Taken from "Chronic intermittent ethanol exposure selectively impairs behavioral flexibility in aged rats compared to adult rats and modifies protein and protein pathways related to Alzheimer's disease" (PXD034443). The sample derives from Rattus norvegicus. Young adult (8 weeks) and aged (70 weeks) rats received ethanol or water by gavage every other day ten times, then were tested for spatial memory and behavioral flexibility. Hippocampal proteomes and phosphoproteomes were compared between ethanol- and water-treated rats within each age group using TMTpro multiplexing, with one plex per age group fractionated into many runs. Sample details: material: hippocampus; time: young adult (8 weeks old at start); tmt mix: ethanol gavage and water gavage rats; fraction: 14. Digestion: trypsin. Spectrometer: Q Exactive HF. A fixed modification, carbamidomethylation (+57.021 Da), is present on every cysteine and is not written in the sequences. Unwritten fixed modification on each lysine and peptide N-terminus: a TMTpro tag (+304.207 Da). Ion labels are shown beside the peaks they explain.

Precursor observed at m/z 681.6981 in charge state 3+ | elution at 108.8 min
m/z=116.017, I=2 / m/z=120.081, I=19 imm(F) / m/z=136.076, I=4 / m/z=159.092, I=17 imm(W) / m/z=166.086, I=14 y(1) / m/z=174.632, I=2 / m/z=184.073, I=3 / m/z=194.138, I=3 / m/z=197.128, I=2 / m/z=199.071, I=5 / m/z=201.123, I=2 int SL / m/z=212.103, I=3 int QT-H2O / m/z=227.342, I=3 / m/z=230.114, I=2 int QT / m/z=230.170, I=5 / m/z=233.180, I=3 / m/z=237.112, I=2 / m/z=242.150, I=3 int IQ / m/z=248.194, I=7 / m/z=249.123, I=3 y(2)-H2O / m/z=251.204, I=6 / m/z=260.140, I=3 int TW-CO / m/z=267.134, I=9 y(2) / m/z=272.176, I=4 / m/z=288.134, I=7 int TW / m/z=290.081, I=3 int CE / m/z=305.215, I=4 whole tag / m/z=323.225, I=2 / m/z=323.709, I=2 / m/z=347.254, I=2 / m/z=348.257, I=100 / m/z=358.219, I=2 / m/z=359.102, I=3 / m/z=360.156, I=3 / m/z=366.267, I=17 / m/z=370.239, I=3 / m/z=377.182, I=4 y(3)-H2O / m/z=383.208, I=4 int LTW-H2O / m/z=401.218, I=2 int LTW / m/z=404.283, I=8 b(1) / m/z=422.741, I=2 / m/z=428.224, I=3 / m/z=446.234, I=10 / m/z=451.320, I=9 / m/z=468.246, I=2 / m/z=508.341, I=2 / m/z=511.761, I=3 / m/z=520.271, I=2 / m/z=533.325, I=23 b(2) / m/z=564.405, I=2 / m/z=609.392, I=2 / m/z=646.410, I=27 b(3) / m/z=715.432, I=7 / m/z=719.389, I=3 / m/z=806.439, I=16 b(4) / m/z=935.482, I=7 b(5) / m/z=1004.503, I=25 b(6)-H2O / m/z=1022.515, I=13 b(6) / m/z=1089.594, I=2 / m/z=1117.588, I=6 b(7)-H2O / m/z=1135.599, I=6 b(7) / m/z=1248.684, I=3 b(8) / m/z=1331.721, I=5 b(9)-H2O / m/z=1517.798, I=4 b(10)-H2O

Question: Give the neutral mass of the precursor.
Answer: The calculation (m/z − 1.00728) × 3 returns 2042.072 Da.

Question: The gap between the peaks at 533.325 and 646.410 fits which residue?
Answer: The spacing of 113.085 matches leucine or isoleucine (L/I), whose residue mass is 113.084.

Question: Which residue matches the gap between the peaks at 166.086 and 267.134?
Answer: The two peaks differ by 101.048; this matches threonine (T), residue mass 101.048.

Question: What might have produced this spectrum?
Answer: VELCESLLTWIQTF
Match probability: 99%
Other candidates: none close

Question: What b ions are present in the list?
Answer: b1, b2, b3, b4, b5, b6, b7 and b8.

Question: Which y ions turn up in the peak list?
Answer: y1 and y2.